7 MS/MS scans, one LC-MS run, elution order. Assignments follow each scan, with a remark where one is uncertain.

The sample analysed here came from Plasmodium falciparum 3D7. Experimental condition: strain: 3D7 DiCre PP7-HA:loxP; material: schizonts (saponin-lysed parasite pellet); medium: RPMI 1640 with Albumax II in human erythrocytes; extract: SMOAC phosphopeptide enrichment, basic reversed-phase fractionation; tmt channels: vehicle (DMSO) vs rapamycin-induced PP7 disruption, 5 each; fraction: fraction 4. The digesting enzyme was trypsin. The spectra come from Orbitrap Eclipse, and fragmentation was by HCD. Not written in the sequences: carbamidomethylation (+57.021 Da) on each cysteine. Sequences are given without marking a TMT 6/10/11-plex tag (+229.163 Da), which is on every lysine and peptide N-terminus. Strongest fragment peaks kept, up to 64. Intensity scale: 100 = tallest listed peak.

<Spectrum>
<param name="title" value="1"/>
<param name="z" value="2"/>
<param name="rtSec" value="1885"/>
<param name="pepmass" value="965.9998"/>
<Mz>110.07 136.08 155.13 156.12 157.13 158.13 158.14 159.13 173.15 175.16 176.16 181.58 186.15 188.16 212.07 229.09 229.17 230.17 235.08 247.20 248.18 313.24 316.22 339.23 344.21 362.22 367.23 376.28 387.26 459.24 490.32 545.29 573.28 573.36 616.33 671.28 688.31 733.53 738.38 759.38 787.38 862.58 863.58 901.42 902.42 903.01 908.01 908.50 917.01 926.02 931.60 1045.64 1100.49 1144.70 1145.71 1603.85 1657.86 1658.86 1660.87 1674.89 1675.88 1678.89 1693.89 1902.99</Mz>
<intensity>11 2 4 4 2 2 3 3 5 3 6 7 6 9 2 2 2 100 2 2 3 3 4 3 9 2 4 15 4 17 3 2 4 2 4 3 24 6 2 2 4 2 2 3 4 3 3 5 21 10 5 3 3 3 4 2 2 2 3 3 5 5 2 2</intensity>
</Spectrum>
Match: NDNDVNS[Phospho]EKK selected as M+1 [0.99]
Bonds covered: 9 of 9
Peaks accounted for:
230.17 → intact tag
316.22 → a1
344.21 → b1
376.28 → y1
459.24 → b2
545.29 → a3
573.28 → b3
671.28 → b4-NH3
688.31 → b4
733.53 → y2
759.38 → a5
787.38 → b5
862.58 → y3
863.58 → y3 13C
901.42 → b6
902.42 → b6 13C
931.60 → y4-H3PO4
1045.64 → y5-H3PO4
1144.70 → y6-H3PO4
1145.71 → y6-H3PO4 13C

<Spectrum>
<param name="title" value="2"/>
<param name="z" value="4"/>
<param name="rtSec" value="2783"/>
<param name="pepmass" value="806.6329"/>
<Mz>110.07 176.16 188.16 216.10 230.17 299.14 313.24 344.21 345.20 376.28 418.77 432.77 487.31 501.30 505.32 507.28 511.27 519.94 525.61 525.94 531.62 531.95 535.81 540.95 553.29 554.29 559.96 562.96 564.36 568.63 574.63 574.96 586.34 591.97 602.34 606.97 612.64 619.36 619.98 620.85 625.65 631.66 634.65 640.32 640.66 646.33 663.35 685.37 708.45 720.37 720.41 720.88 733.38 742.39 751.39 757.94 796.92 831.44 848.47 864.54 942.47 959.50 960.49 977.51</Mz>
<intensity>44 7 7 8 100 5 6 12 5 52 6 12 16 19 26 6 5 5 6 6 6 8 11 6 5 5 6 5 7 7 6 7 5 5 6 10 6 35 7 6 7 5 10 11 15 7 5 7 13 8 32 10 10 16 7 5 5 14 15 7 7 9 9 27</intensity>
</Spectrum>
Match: NYKHS[Phospho]TSENHT[Phospho]NTIEQTNEK selected as M+1 [0.50] or NYKHS[Phospho]TSENHTNT[Phospho]IEQTNEK selected as M+1 [0.25] or NYKHS[Phospho]TS[Phospho]ENHTNTIEQTNEK selected as M+1 [0.05] or NYKHST[Phospho]SENHT[Phospho]NTIEQTNEK selected as M+1 [0.05]
The fragments leave the site open.
Peaks accounted for (top candidate):
110.07 → imm H
216.10 → int. NT
230.17 → intact tag
344.21 → b1
376.28 → y1
432.77 → b3 2+
487.31 → y2-H2O
501.30 → b4 2+
505.32 → y2
507.28 → b2
535.81 → b5-H3PO4 2+
586.34 → b6-H3PO4 2+
602.34 → y3-NH3
619.36 → y3
720.41 → y4
751.39 → b9-H3PO4 2+
831.44 → y5-NH3
848.47 → y5
864.54 → b3
959.50 → y6-H2O
960.49 → y6-NH3
977.51 → y6

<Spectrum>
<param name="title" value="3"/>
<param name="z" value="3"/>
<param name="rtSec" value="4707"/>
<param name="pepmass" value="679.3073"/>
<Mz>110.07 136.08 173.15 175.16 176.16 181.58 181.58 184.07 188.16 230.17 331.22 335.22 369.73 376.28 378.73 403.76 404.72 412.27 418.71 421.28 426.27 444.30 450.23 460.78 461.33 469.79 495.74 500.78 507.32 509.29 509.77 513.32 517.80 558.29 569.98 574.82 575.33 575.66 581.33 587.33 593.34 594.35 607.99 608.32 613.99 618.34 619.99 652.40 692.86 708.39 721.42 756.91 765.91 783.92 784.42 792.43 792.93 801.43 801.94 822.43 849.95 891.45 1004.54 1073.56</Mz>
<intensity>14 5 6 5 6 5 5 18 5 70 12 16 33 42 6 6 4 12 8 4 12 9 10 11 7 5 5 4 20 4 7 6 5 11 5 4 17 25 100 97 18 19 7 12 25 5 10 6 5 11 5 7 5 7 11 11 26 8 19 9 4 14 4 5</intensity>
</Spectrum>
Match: TLS[Phospho]RS[Phospho]LS[Phospho]NNSMK [0.98]
Precursor error: -0.8 ppm
Bonds covered: 7 of 11
Peaks accounted for:
230.17 → intact tag
331.22 → b1
335.22 → b4-H3PO4 2+
376.28 → y1
418.71 → b5-H3PO4 2+
444.30 → b2
507.32 → y2
513.32 → b3-H3PO4
594.35 → y3
708.39 → y4
822.43 → y5
891.45 → y6-H3PO4
1004.54 → y7-H3PO4

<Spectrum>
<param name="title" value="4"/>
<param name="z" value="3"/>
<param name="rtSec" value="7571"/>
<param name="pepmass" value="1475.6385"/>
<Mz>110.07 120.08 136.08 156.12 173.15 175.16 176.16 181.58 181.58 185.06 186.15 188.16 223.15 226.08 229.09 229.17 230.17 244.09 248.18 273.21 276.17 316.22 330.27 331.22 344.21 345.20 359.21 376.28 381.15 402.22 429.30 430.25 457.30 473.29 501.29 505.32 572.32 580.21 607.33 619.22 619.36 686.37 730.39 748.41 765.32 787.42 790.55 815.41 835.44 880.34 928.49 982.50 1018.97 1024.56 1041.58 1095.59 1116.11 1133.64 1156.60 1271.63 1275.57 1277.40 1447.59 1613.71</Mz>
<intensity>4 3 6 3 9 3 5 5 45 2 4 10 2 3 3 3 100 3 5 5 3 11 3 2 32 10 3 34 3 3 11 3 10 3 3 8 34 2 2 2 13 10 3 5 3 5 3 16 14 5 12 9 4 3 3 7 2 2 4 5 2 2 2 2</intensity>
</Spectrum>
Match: NIDNELIDDRYNESNNNCS[Phospho]ETS[Phospho]NNLLFSENEK selected as M+2 [0.10] or NIDNELIDDRY[Phospho]NES[Phospho]N[Deamidated]NNCSETSNNLLFSENEK selected as M+1 [0.05] or NIDNELIDDRYNES[Phospho]NNNCSETS[Phospho]NNLLFSENEK selected as M+2 [0.05] or NIDNELIDDRY[Phospho]NESNNNCSETS[Phospho]NNLLFSENEK selected as M+2 [0.05]
Peaks accounted for (top candidate):
120.08 → imm F
136.08 → imm Y
226.08 → int. NE-H2O
229.09 → int. NN
230.17 → intact tag
244.09 → int. NE
316.22 → a1
344.21 → b1
376.28 → y1
429.30 → a2
457.30 → b2
505.32 → y2
572.32 → b3
619.36 → y3
686.37 → b4
730.39 → y4-H2O
748.41 → y4
787.42 → a5
815.41 → b5
835.44 → y5
928.49 → b6
982.50 → y6
1024.56 → b7-NH3
1041.58 → b7
1095.59 → y7
1156.60 → b8
1271.63 → b9

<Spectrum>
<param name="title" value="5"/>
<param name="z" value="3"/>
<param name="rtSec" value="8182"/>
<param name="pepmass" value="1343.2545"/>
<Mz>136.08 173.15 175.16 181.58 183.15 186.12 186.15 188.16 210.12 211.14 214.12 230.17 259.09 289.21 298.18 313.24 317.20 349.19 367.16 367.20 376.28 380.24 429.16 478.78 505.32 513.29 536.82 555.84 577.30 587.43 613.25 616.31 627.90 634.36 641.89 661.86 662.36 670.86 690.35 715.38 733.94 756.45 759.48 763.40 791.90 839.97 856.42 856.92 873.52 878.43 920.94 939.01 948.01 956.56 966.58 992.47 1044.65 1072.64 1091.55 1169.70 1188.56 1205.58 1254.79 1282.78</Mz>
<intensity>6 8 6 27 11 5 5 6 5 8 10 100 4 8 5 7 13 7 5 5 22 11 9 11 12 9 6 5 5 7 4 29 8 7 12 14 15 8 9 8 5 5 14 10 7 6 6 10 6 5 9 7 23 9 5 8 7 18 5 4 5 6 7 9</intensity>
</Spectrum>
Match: KGDNT[Phospho]S[Phospho]LS[Phospho]DMEEEYVNVNVNVNDEEEK [0.50] or KGDNT[Phospho]SLS[Phospho]DMEEEY[Phospho]VNVNVNVNDEEEK [0.20] or KGDNT[Phospho]S[Phospho]LSDMEEEY[Phospho]VNVNVNVNDEEEK [0.15]
The fragments leave the site open.
Peaks accounted for (top candidate):
136.08 → imm Y
230.17 → intact tag
376.28 → y1
380.24 → b3 2+
478.78 → b5-H3PO4 2+
505.32 → y2
587.43 → b1
634.36 → y3
759.48 → b3
763.40 → y4
873.52 → b4
878.43 → y5
956.56 → b5-H3PO4
992.47 → y6
1091.55 → y7
1188.56 → y8-NH3
1205.58 → y8

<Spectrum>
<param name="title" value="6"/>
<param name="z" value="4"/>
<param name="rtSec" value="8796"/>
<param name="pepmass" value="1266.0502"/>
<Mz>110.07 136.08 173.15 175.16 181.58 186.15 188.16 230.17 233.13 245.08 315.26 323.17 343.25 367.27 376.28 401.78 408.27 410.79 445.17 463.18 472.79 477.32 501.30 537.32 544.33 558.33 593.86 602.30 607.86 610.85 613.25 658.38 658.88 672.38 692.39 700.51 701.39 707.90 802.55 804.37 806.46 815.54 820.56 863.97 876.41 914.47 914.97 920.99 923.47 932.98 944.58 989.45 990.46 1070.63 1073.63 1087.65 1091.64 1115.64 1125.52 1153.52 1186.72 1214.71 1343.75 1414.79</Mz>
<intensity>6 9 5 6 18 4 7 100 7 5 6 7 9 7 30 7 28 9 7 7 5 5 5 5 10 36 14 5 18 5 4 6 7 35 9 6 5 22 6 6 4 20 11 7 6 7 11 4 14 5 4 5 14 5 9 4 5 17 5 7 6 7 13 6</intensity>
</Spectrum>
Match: LKDEGNVEALT[Phospho]DDGEEGS[Phospho]INEADPYS[Phospho]DYFS[Phospho]SDSKK [0.10] or LKDEGNVEALT[Phospho]DDGEEGS[Phospho]INEADPYS[Phospho]DYFSS[Phospho]DSKK [0.10] or LKDEGNVEALT[Phospho]DDGEEGSINEADPY[Phospho]S[Phospho]DYFS[Phospho]SDSKK [0.10] or LKDEGNVEALT[Phospho]DDGEEGSINEADPY[Phospho]S[Phospho]DYFSS[Phospho]DSKK [0.10]
The fragments leave the site open.
Peaks accounted for (top candidate):
136.08 → imm Y
230.17 → intact tag
245.08 → int. DE
315.26 → a1
343.25 → b1
367.27 → y2 2+
376.28 → y1
401.78 → y3-H2O 2+
408.27 → b3 2+
410.79 → y3 2+
472.79 → b4 2+
501.30 → b5 2+
558.33 → b6 2+
607.86 → b7 2+
672.38 → b8 2+
700.51 → b2
701.39 → y8-H3PO4 2+
707.90 → b9 2+
802.55 → y3-H2O
815.54 → b3
820.56 → y3
920.99 → b13-H3PO4 2+
944.58 → b4
1087.65 → a6
1091.64 → y6-H3PO4
1115.64 → b6
1186.72 → a7
1214.71 → b7
1343.75 → b8
1414.79 → b9

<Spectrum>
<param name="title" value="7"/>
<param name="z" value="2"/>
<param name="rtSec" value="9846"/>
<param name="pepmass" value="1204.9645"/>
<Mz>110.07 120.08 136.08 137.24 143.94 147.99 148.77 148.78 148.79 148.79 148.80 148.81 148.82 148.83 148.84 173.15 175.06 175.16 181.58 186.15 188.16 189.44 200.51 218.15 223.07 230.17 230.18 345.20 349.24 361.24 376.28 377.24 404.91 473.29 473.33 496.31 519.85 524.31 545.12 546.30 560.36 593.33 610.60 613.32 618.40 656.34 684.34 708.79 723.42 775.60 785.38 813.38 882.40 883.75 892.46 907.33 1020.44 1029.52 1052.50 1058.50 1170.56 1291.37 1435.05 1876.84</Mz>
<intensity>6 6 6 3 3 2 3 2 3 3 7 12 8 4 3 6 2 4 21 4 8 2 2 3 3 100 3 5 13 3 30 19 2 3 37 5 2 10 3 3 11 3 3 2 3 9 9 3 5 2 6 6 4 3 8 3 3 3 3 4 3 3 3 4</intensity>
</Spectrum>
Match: FFCES[Phospho]S[Phospho]S[Phospho]ENEYSPK [0.90]
Precursor error: +0.7 ppm
Bonds covered: 8 of 13
Peaks accounted for:
120.08 → imm F
136.08 → imm Y
230.17 → intact tag
349.24 → a1
376.28 → y1
377.24 → b1
473.33 → y2
496.31 → a2
524.31 → b2
560.36 → y3
656.34 → a3
684.34 → b3
723.42 → y4
785.38 → a4
813.38 → b4
882.40 → b5-H3PO4